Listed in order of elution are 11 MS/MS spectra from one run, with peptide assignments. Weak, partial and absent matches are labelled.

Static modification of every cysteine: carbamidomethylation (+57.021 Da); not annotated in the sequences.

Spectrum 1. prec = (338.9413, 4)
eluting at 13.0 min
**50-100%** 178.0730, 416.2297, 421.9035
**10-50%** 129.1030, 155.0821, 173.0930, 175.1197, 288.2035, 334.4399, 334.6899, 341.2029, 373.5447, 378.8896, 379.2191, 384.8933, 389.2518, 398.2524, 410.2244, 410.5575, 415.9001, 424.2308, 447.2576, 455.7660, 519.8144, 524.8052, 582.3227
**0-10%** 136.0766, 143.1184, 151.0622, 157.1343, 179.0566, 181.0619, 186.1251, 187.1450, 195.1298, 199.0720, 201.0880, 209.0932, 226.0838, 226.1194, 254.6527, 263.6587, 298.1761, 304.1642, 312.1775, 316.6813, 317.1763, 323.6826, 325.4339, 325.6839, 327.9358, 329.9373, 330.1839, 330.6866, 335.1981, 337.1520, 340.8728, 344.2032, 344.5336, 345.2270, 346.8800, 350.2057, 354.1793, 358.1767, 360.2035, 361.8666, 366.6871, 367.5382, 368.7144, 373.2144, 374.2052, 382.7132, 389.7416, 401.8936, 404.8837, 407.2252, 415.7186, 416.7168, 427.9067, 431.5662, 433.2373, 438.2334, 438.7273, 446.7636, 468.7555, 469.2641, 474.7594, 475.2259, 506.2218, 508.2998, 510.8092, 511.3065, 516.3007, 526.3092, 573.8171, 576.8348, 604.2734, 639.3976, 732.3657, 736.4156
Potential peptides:
- AENKDRLHTIR (near certain)
Modified residues: none
Stretches of unproven order: none
Ion assignments: 175.1197 = y1, 288.2035 = y2, 389.2518 = y3, 195.1298 = y3²⁺, 526.3092 = y4, 263.6587 = y4²⁺, 639.3976 = y5, 398.2524 = y6²⁺, 455.7660 = y7²⁺, 519.8144 = y8²⁺, 346.8800 = y8³⁺, 576.8348 = y9²⁺, 384.8933 = y9³⁺, 427.9067 = y10³⁺, 201.0880 = b2, 186.1251 = y3-H2O²⁺, 508.2998 = y4-H2O, 254.6527 = y4-H2O²⁺, 389.7416 = y6-NH3²⁺, 446.7636 = y7-H2O²⁺, 447.2576 = y7-NH3²⁺, 510.8092 = y8-H2O²⁺, 173.0930 = a2, 334.4399 = prec-H2O⁴⁺, 334.6899 = prec-H2O⁴⁺+i, 511.3065 = y8-H2O²⁺+i

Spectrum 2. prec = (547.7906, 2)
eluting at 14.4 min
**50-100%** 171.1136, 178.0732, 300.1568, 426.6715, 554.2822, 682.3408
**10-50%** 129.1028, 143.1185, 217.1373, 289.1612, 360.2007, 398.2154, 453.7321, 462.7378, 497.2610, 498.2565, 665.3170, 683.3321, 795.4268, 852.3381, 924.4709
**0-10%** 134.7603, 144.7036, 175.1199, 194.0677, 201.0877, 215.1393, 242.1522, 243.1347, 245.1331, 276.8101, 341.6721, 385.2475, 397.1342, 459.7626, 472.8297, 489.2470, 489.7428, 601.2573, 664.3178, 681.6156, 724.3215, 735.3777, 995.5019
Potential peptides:
- VAEIQGHAGGR (near certain)
Modified residues: none
Stretches of unproven order: none
Ion assignments: 175.1199 = y1, 289.1612 = y3, 360.2007 = y4, 497.2610 = y5, 554.2822 = y6, 682.3408 = y7, 341.6721 = y7²⁺, 795.4268 = y8, 398.2154 = y8²⁺, 924.4709 = y9, 462.7378 = y9²⁺, 995.5019 = y10, 498.2565 = y10²⁺, 171.1136 = b2, 300.1568 = b3, 735.3777 = b7, 665.3170 = y7-NH3, 453.7321 = y9-H2O²⁺, 489.2470 = y10-H2O²⁺, 489.7428 = y10-NH3²⁺, 143.1185 = a2, 201.0877 = internal AE, 215.1393 = internal EI-CO, 242.1522 = internal IQ, 243.1347 = internal EI

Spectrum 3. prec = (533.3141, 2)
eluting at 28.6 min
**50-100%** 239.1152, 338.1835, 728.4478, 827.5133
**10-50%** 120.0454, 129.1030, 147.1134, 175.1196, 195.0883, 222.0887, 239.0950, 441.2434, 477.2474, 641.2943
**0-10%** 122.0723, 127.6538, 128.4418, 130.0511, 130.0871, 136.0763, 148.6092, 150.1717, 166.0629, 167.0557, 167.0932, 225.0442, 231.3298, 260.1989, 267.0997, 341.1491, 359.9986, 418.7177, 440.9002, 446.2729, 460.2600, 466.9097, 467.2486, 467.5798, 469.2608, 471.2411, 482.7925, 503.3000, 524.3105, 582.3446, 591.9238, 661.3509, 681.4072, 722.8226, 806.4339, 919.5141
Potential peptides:
- THVPKGWIK (near certain)
Modified residues: none
Stretches of unproven order: P4-K5
Ion assignments: 147.1134 = y1, 260.1989 = y2, 446.2729 = y3, 503.3000 = y4, 728.4478 = y6, 827.5133 = y7, 482.7925 = y8²⁺, 239.1152 = b2, 338.1835 = b3, 806.4339 = b7, 919.5141 = b8, 460.2600 = b8²⁺, 129.1030 = y1-H2O, 130.0871 = y1-NH3, 524.3105 = prec-H2O²⁺, 469.2608 = internal PKGW, 582.3446 = internal PKGWI

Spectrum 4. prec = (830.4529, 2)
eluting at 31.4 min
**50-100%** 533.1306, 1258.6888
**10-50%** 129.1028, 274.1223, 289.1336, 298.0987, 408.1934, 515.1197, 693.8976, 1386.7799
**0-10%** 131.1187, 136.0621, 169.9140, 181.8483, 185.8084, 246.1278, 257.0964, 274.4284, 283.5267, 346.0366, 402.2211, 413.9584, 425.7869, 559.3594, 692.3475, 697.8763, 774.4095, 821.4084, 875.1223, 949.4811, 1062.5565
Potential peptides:
- ICKPVLKEGQVCTK (very likely)
Modified residues: only the fixed ones
Stretches of unproven order: I1-C2, P4-V5, K7-E8, G9-V11, C12-K14
Ion assignments: 408.1934 = y3, 692.3475 = y6, 949.4811 = y8, 1062.5565 = y9, 1258.6888 = y11, 1386.7799 = y12, 693.8976 = y12²⁺, 274.1223 = b2, 402.2211 = b3, 129.1028 = y1-H2O, 697.8763 = b12-H2O²⁺, 246.1278 = a2, 289.1336 = internal CK

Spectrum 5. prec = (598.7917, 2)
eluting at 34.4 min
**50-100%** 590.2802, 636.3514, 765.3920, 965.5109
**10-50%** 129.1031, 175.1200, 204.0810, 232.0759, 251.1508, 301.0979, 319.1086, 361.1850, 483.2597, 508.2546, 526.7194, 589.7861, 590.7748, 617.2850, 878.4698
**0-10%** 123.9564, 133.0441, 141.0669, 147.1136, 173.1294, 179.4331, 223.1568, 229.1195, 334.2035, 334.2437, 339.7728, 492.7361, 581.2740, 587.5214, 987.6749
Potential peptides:
- CASLQ(deam)KFGER (near certain)
Modified residues: deamidation on Q5
Stretches of unproven order: C1-A2, G8-E9
Ion assignments: 175.1200 = y1, 361.1850 = y3, 508.2546 = y4, 636.3514 = y5, 765.3920 = y6, 878.4698 = y7, 965.5109 = y8, 483.2597 = y8²⁺, 232.0759 = b2, 319.1086 = b3, 301.0979 = b3-H2O, 133.0441 = a1, 204.0810 = a2, 589.7861 = prec-H2O²⁺, 590.2802 = prec-NH3²⁺

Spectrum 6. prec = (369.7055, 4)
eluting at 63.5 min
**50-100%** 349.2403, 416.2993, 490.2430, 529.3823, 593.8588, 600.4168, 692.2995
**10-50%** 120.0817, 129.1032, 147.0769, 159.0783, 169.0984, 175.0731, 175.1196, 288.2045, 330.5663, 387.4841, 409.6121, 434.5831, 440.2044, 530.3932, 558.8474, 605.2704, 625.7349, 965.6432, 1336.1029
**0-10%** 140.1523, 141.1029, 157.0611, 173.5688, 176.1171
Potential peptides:
- SSDAFRDPAIKLR (near certain)
Modified residues: none
Stretches of unproven order: A4-D7
Ion assignments: 175.1196 = y1, 288.2045 = y2, 416.2993 = y3, 529.3823 = y4, 600.4168 = y5, 349.2403 = y6²⁺, 593.8588 = y10²⁺, 434.5831 = y11³⁺, 175.0731 = b2, 157.0611 = b2-H2O, 147.0769 = a2, 141.1029 = internal PA-CO, 169.0984 = internal PA, 490.2430 = internal DAFR, 120.0817 = imm F

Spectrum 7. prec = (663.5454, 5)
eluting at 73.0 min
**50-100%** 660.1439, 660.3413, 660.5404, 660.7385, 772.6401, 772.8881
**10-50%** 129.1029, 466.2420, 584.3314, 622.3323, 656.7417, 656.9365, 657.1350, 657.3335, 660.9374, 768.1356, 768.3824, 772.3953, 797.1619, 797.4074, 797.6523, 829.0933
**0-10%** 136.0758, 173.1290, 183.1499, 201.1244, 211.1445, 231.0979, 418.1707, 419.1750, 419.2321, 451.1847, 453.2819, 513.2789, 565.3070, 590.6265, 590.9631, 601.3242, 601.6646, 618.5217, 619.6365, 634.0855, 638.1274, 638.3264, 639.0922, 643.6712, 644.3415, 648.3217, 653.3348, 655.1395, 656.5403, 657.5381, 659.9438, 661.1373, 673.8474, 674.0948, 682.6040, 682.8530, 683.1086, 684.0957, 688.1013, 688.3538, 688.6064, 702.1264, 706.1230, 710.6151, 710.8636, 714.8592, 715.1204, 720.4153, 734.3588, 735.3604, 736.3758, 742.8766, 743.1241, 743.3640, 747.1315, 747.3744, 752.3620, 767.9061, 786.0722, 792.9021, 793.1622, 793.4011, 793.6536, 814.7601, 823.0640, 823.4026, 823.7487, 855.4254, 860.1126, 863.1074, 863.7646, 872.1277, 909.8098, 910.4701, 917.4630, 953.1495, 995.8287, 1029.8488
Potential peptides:
- KVTEENKELANELRRPPLCYHNGVQYR (very likely)
Modified residues: only the fixed ones
Stretches of unproven order: K1-T3, N6-K7, L9-E12, L13-R15, P16-H21, Q25-R27
Ion assignments: 466.2420 = y3, 565.3070 = y4, 622.3323 = y5, 736.3758 = y6, 752.3620 = y12²⁺, 643.6712 = y15³⁺, 786.0722 = y19³⁺, 829.0933 = y20³⁺, 909.8098 = y22³⁺, 995.8287 = y24³⁺, 860.1126 = b21³⁺, 211.1445 = b2-NH3, 659.9438 = prec-H2O⁵⁺, 660.1439 = prec-NH3⁵⁺, 136.0758 = imm Y, 660.3413 = prec-NH3⁵⁺+i, 660.5404 = prec-NH3⁵⁺+2i, 660.7385 = prec-NH3⁵⁺+3i

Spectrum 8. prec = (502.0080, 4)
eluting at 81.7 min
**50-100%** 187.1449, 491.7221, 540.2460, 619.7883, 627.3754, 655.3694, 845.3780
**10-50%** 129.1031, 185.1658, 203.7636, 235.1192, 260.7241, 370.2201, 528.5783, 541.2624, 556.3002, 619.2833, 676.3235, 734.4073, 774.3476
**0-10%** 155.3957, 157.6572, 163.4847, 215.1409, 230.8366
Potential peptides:
- NRVWVISAPHASEGYYR (near certain)
Modified residues: none
Stretches of unproven order: N1-V3, S7-A8, S12-R17
Ion assignments: 774.3476 = y6, 845.3780 = y7, 491.7221 = y8²⁺, 540.2460 = y9²⁺, 619.2833 = y11²⁺, 370.2201 = b3, 556.3002 = b4, 655.3694 = b5, 627.3754 = a5, 235.1192 = internal PH

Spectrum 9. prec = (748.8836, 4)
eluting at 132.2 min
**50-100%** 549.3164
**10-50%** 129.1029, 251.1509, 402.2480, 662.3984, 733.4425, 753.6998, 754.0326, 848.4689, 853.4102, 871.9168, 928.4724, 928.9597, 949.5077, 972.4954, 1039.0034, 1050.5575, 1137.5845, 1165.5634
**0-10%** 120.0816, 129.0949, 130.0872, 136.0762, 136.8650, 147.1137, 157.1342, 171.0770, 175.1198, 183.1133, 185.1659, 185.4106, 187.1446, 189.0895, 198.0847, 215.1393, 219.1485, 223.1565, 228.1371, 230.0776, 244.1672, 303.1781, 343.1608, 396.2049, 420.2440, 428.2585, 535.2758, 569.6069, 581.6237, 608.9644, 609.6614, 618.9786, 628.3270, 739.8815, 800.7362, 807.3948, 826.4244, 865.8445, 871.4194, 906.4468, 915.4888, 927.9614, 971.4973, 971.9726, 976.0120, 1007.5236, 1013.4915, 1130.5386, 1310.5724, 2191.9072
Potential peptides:
- HLYKELMGPWNKDEISTTDAIFVQR picked at isotope +1 (toss-up)
- HLYKELMGPWN(deam)KDEISTTDAIFVQR (toss-up)
Either deamidation, or the instrument picked a heavier isotope.
Ion assignments (best match): 175.1198 = y1, 303.1781 = y2, 402.2480 = y3, 549.3164 = y4, 662.3984 = y5, 733.4425 = y6, 848.4689 = y7, 949.5077 = y8, 1050.5575 = y9, 1137.5845 = y10, 1039.0034 = y18²⁺, 251.1509 = b2, 915.4888 = b7, 972.4954 = b8, 535.2758 = b9²⁺, 628.3270 = b10²⁺, 871.4194 = b14²⁺, 927.9614 = b15²⁺, 618.9786 = b15³⁺, 971.4973 = b16²⁺, 753.6998 = b19³⁺, 1165.5634 = b20²⁺, 396.2049 = b3-H2O, 1013.4915 = b17-NH3²⁺, 223.1565 = a2, 171.0770 = internal ST-H2O, 189.0895 = internal ST, 228.1371 = internal VQ, 120.0816 = imm F, 136.0762 = imm Y, 754.0326 = b19³⁺+i, 871.9168 = b14²⁺+i

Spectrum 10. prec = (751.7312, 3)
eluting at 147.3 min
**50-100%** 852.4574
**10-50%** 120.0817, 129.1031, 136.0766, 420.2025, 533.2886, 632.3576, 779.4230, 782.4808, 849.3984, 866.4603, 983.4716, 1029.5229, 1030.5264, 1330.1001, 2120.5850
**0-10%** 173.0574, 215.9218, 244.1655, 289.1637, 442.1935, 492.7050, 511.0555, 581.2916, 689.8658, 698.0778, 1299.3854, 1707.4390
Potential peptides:
- KLIADLQPNTEYSFVLMNR picked at isotope +1 (very likely)
Modified residues: none
Stretches of unproven order: K1-Q7, P8-E11, N18-R19
Ion assignments: 289.1637 = y2, 420.2025 = y3, 533.2886 = y4, 632.3576 = y5, 779.4230 = y6, 866.4603 = y7, 1029.5229 = y8, 782.4808 = b7, 1030.5264 = b18-H2O²⁺, 442.1935 = internal PNTE, 120.0817 = imm F, 136.0766 = imm Y

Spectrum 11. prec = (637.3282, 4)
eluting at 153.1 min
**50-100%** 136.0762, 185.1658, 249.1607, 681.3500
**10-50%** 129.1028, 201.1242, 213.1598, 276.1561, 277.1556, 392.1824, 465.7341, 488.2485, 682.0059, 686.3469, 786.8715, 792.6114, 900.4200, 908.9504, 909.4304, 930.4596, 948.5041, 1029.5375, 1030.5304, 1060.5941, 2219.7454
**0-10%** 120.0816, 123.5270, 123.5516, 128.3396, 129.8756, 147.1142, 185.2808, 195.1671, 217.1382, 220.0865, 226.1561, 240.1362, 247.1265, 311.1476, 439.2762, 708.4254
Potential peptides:
- YLDIPKMLDAEDIVNTARPDEK (very likely)
Modified residues: none
Stretches of unproven order: Y1-L2, P5-K6, M7-L8, D9-I13, N15-D20
Ion assignments: 147.1142 = y1, 276.1561 = y2, 930.4596 = y8, 465.7341 = y8²⁺, 1029.5375 = y9, 786.8715 = y14²⁺, 908.9504 = y16²⁺, 681.3500 = y18³⁺, 277.1556 = b2, 392.1824 = b3, 129.1028 = y1-H2O, 900.4200 = y16-NH3²⁺, 249.1607 = a2, 185.1658 = internal IV-CO, 213.1598 = internal IV, 226.1561 = internal PK, 136.0762 = imm Y

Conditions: The sample was sourced from Homo sapiens. The study compares the secreted proteins (secretome) of parental MDA-MB-231 breast cancer cells and a bone-tropic subclone (1833). Both were grown under normoxia or hypoxia for 24 h. Conditioned media were analysed by label-free proteomics (two repeats) and by SILAC with standard and reverse labelling (two repeats). Experimental condition: strain: MDA-MB-231 bone tropic 1833 subclone; material: conditioned medium (secretome); treatment: hypoxia (1% oxygen); time: 24 h; medium: serum-free DMEM; method: label-free. Protease: trypsin. The experiment used HCD for fragmentation.